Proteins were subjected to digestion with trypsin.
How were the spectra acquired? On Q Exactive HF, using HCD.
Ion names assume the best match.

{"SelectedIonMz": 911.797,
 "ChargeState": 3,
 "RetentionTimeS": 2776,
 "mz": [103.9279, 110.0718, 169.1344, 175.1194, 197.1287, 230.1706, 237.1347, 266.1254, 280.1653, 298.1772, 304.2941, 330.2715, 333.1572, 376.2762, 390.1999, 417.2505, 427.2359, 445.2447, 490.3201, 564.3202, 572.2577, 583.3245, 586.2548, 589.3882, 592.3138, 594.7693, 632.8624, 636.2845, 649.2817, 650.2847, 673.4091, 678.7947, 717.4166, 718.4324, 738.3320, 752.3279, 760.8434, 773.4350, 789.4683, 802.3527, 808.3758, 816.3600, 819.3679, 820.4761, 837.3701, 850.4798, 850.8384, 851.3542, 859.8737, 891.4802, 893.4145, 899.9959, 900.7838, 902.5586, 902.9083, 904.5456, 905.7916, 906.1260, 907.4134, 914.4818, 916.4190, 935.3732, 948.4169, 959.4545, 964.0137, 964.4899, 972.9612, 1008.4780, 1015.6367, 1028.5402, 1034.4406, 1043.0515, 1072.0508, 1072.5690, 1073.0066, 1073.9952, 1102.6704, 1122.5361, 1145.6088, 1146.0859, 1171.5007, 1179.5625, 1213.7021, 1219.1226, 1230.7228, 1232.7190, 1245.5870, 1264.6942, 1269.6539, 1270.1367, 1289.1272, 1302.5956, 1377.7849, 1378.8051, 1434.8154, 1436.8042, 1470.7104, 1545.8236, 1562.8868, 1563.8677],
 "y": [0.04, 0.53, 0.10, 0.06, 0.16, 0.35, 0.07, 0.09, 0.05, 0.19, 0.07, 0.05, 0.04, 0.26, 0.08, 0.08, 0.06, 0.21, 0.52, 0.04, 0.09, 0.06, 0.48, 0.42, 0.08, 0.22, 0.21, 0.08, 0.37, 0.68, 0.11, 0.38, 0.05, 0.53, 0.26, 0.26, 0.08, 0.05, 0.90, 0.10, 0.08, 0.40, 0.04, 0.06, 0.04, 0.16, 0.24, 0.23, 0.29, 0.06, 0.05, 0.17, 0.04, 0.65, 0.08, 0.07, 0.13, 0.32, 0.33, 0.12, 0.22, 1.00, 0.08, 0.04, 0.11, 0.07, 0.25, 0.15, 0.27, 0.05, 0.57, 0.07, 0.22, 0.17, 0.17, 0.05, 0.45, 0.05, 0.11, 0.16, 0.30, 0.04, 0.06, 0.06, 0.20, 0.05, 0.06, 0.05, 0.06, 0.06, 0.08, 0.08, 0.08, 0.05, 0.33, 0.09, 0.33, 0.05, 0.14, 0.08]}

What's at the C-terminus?
K (lysine).

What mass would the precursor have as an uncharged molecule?
M = (m/z − 1.00728) × 3 = 2732.369 Da.

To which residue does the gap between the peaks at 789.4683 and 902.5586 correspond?
The difference is 113.0903, which corresponds to leucine or isoleucine (L/I), residue mass 113.0841.

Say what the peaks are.
376.2762: y1+; 490.3201: y2+; 589.3882: y3+; 718.4324: y4+; 789.4683: y5+; 902.5586: y6+; 1015.6367: y7+; 1102.6704: y8+; 1230.7228: y9+; 1377.7849: y10+; 1434.8154: y11+; 1562.8868: y12+; 850.4798: y13++; 899.9959: y14++; 1043.0515: y18++; 390.1999: b1+; 649.2817: b4+; 935.3732: b8+; 1034.4406: b9+; 1171.5007: b10+; 586.2548: b10++; 650.2847: b11++; 678.7947: b12++; 752.3279: b13++; 816.3600: b14++; 859.8737: b15++; 916.4190: b16++; 972.9612: b17++; 1008.4780: b18++; 1073.0066: b19++; 1122.5361: b20++; 1179.5625: b21++; 1213.7021: y9-NH3+; 773.4350: y12-NH3++; 851.3542: b15-NH3++; 907.4134: b16-H2O++; 905.7916: prec-H2O+++; 906.1260: prec-NH3+++; 237.1347: internal VH; 266.1254: internal HQ; 333.1572: internal QGF; 110.0718: imm. H; 230.1706: intact tag

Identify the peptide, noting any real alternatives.
[TMT6plex]-C[Carbamidomethyl]SGN[Deamidated]GGGDVHQGFQSLLAEVNK[TMT6plex]
Est. probability: 98%
Next best: none in contention

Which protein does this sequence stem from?
Serpin B6 (Serpinb6a, A0ABK0LM84), residues 126 to 147.

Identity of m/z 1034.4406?
The ion b9+ gives the peak at m/z 1034.4406; it corresponds to the first 9 residues (CSGNGGGDV), charge 1+.

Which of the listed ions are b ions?
b1, b4, b8, b9, b10, b11, b12, b13, b14, b15, b16, b17, b18, b19, b20 and b21.

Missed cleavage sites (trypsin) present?
No site was missed.